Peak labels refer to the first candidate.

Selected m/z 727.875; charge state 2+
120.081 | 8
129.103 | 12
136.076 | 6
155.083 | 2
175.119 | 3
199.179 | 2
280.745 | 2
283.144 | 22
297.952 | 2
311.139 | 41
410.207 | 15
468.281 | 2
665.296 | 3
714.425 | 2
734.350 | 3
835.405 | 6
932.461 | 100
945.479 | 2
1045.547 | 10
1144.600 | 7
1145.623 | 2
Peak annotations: {"175.119": "y1", "665.296": "y6", "835.405": "y8", "932.461": "y9", "1045.547": "y10", "1144.600": "y11", "311.139": "b2", "410.207": "b3", "283.144": "a2", "155.083": "int. PG", "120.081": "imm F", "136.076": "imm Y"}
Top candidate: FYVLPGIGNFGDR 99%
Molecular formula: C69H99N17O18
Theoretical neutral mass: 1453.7354 Da
Explained intensity: 88%
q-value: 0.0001
Measured neutral mass: 1453.735 Da
Residues whose order the peaks leave open: F1-Y2, G6-I7, G8-D12

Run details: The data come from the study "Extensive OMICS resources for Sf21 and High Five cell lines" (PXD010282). The study covers Spodoptera frugiperda and Trichoplusia ni. Experimental condition: strain: High Five; material: cells; extract: tryptic peptides, high pH reversed-phase prefractionated; method: MaxQuant Andromeda peak list, HCD FTMS. Digest: trypsin. Note that fragments of known charge are reported as if singly charged.